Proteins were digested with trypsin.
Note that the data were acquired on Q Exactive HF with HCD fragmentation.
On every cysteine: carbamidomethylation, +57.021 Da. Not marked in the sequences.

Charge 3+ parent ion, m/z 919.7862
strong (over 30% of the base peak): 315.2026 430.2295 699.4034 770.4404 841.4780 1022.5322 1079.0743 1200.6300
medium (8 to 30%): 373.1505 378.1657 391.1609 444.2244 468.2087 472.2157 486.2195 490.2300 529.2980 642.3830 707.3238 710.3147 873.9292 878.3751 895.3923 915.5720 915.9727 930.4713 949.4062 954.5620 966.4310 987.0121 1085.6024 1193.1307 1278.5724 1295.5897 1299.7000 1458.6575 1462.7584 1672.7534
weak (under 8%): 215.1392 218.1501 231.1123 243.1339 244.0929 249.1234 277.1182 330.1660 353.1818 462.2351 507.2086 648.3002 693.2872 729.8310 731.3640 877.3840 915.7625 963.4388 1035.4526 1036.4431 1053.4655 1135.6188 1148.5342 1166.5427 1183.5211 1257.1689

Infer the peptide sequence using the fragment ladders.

The precursor has m/z 919.7862 and charge 3+, which gives a neutral mass of 2756.337 Da.

y series, C-terminal end first, starting from the mass of water plus a proton (19.018):
y2 218.1501: +199.1323 = a gap consistent with A + K
y3 315.2026: +97.0525 = P
y4 430.2295: +115.0269 = D
y5 529.2980: +99.0685 = V
y6 642.3830: +113.0850 = L/I
y7 699.4034: +57.0204 = G
y8 770.4404: +71.0370 = A
y9 841.4780: +71.0376 = A
y10 954.5620: +113.0840 = L/I
y11 1085.6024: +131.0404 = M
y12 1200.6300: +115.0276 = D
y13 1299.7000: +99.0700 = V
y14 1462.7584: +163.0584 = Y
Delta (MH+ - last y): 1294.59 = a gap, left open

Take a proton (1.007) as the start and read the b series from the N-terminus:
b2 277.1182: +276.1109 = a gap consistent with E + F
b3 391.1609: +114.0427 = N
b4 490.2300: +99.0691 = V
b6 710.3147: +220.0847 = a gap consistent with G + Y
b8 895.3923: +185.0776 = a gap consistent with A + N, or G + Q
b9 966.4310: +71.0387 = A
b10 1053.4655: +87.0345 = S
b11 1166.5427: +113.0772 = L/I
b12 1295.5897: +129.0470 = E
b13 1458.6575: +163.0678 = Y
b15 1672.7534: +214.0959 = a gap consistent with D + V

Reading, N- to C-terminus: [gap 276.1109]NV[gap 220.0847][gap 185.0776]ASLEYVDMLAAGLVDP[gap 199.1323] (unresolved stretches are given as masses). Read L as L or I.

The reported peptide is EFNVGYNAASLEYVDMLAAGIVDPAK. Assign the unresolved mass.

EF weighs 276.111, for the gap of 276.1109.
GY weighs 220.085, for the gap of 220.0847.
NA weighs 185.080, for the gap of 185.0776.
AK weighs 199.132, for the gap of 199.1323.
The peptide's calculated mass is 2756.337 Da.

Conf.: firm
Peak identities: {"215.1392": "int(LE-CO)", "218.1501": "y2", "243.1339": "int(LE)", "249.1234": "a2", "277.1182": "b2", "315.2026": "y3", "330.1660": "int(SLE)", "373.1505": "b3-H2O", "378.1657": "int(YVD)", "391.1609": "b3", "430.2295": "y4", "462.2351": "a4", "472.2157": "b4-H2O", "490.2300": "b4", "507.2086": "int(EYVD)", "529.2980": "y5", "642.3830": "y6", "693.2872": "b6-NH3", "699.4034": "y7", "710.3147": "b6", "770.4404": "y8", "841.4780": "y9", "877.3840": "b8-H2O", "878.3751": "b8-NH3", "895.3923": "b8", "949.4062": "b9-NH3", "954.5620": "y10", "966.4310": "b9", "1035.4526": "b10-H2O", "1036.4431": "b10-NH3", "1053.4655": "b10", "1085.6024": "y11", "1148.5342": "b11-H2O", "1166.5427": "b11", "1200.6300": "y12", "1278.5724": "b12-NH3", "1295.5897": "b12", "1299.7000": "y13", "1458.6575": "b13", "1462.7584": "y14", "1672.7534": "b15"}